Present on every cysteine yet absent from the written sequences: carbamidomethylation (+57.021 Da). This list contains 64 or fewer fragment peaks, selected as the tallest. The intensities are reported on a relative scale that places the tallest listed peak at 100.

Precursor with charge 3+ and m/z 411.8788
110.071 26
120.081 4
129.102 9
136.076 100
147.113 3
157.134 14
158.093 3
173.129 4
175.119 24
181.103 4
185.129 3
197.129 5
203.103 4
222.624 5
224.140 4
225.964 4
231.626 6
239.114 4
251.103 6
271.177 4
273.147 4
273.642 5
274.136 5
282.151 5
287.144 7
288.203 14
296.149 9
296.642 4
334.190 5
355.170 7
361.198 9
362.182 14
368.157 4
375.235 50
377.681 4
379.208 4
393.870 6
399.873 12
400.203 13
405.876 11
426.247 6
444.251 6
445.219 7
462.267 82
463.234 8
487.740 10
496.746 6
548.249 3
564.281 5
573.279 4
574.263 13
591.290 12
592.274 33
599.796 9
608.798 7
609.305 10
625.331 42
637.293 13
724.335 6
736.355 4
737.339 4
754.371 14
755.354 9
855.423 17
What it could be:
1. QIHTEYSSLR - 99%
Mods: none
Formula: C53H84N16O18
Calculated mass: 1232.6149 Da
Intensity explained: 71%
Bonds covered: 8 of 9
Peak labels: Imm-Y = 136.076, y4+ = 462.267, y3+ = 375.235, y5+ = 625.331, b5-NH3+ = 592.274, Imm-H = 110.071, y1+ = 175.119, y7+ = 855.423, y6+ = 754.371, y2+ = 288.203, b3-NH3+ = 362.182, b5-H2O+ = 591.290, precursor-H2O+++ = 405.876, y8-H2O++ = 487.740, b5+ = 609.305, b5-H2O++ = 296.149, b3-H2O+ = 361.198, b4-NH3+ = 463.234, y8++ = 496.746, b4-H2O++ = 231.626, internal YS = 251.103, y2-NH3+ = 271.177, b2-H2O+ = 224.140, b6-H2O++ = 377.681, b3-H2O++ = 181.103, b5-NH3++ = 296.642, internal HT = 239.114, b3+ = 379.208, internal HTE = 368.157, y1-NH3+ = 158.093

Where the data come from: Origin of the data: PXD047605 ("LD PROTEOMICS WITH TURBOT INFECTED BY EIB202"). Sampled organism(s): Scophthalmus maximus. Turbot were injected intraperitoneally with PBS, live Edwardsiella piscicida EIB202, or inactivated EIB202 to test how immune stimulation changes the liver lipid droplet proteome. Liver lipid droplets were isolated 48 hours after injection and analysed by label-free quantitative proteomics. Conditions of this sample: material: liver lipid droplets; time: 48 hours post-injection; treatment: PBS injection (control). Proteins were proteolysed with trypsin. Measured on Q Exactive HF (HCD).